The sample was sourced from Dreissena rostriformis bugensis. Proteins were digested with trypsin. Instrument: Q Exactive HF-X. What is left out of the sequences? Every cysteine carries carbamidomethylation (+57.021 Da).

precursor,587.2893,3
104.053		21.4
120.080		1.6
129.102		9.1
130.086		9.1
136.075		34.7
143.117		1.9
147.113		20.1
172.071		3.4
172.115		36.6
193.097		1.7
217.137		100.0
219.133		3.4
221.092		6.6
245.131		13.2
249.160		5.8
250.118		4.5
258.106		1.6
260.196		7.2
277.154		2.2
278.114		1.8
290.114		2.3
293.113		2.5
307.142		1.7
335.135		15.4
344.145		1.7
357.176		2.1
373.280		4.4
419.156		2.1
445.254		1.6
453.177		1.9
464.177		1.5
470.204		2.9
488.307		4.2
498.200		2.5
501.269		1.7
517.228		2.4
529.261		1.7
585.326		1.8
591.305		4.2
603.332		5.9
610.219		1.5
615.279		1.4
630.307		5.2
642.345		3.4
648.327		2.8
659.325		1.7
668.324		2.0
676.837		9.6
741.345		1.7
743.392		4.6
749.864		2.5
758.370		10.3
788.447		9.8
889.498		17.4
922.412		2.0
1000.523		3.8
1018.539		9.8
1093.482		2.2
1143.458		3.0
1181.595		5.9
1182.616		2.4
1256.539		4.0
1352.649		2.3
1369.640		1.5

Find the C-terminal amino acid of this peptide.
Lysine, symbol K.

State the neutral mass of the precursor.
First m/z − 1.00728, then × 3: 1758.846 Da.

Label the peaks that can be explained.
147.113 y1
260.196 y2
373.280 y3
488.307 y4
603.332 y5
788.447 y7
889.498 y8
445.254 y8 2+
1018.539 y9
1181.595 y10
591.305 y10 2+
648.327 y11 2+
676.837 y12 2+
758.370 y13 2+
245.131 b2
129.102 y1-H2O
130.086 y1-NH3
585.326 y5-H2O
1000.523 y9-H2O
668.324 y12-NH3 2+
217.137 a2
172.071 int(GN)
193.097 int(YG-CO)
221.092 int(YG)
249.160 int(IY-CO)
250.118 int(NY-CO)
277.154 int(IY)
278.114 int(NY)
293.113 int(YE)
335.135 int(YGN)
344.145 int(DDL)
464.177 int(GNYE)
498.200 int(YGNY)
104.053 Imm-M
136.075 Imm-Y

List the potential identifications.
* MIYGNYETGKDDLIK [very high]